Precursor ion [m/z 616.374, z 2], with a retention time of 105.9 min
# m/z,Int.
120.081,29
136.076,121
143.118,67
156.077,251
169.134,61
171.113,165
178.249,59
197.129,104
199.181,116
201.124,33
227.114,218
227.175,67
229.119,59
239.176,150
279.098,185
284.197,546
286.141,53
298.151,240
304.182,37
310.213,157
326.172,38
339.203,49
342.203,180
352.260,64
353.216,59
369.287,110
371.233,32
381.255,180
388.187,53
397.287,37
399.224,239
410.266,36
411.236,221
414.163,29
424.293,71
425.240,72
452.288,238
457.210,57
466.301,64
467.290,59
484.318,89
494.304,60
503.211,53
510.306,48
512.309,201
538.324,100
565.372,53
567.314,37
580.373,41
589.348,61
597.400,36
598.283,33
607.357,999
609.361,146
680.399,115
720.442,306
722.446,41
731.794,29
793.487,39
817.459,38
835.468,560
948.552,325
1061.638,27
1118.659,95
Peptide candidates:
* LGLLDLPVLAAH (prob. 0.99)
PTMs: none
Chemical formula: C58H98N14O15
Intensity explained: 71%
Cleavages seen: 11 of 11
Measured neutral mass: 1230.733 Da
Annotation: y1 156.077, y2 227.114, y3 298.151, y4 411.236, y5 510.306, y6 607.357, y6++ 304.182, y7 720.442, y8 835.468, y9 948.552, y10 1061.638, y11 1118.659, b2 171.113, b3 284.197, b5 512.309, b7 722.446, y8-H2O 817.459, a2 143.118, internal PV-CO 169.134, internal PV 197.129, internal LL-CO 199.181, internal LD-CO 201.124, internal LL 227.175, internal LD 229.119, internal LPV 310.213, internal DLP 326.172, internal LLD 342.203, internal GLLD 399.224, internal DLPV 425.240, internal PVLAA 452.288

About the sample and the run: In terms of species, the sample is from Moorella thermoacetica ATCC 39073. Experimental condition: strain: ATCC 39073. The enzyme used for digestion was trypsin. Acquisition: HCD on Orbitrap Fusion Lumos.